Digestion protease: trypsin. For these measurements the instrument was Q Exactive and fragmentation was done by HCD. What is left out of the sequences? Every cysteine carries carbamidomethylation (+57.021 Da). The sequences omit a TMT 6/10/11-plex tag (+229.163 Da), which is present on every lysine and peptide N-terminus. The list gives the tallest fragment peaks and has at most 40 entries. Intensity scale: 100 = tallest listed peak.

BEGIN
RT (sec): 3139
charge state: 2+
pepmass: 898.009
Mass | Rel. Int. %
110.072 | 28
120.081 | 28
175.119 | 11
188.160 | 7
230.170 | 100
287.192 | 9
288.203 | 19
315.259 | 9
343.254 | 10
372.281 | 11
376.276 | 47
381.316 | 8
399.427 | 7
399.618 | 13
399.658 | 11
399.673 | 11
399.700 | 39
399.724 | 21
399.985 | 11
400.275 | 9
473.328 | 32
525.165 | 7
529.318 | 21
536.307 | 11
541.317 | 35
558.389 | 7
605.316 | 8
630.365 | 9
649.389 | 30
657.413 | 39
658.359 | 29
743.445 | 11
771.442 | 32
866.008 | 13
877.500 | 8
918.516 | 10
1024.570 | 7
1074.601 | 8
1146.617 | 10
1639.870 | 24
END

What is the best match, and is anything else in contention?
1. GIEELFLDLCK	99%

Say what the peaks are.
376.276: y1
536.307: y2
649.389: y3
877.500: y5
1024.570: y6
287.192: b1
400.275: b2
529.318: b3
658.359: b4
771.442: b5
918.516: b6
1146.617: b8
372.281: a2
630.365: a4
743.445: a5
120.081: imm(F)
230.170: intact tag

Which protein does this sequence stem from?
Ras-related protein Rab-21 (Rab21, Q6AXT5), residues 166 to 176.

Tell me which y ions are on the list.
y1, y2, y3, y5 and y6.

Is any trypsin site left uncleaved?
No, none.

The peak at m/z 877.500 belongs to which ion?
You are looking at y5 at m/z 877.500, which corresponds to the last 5 residues (LDLCK), charge 1+.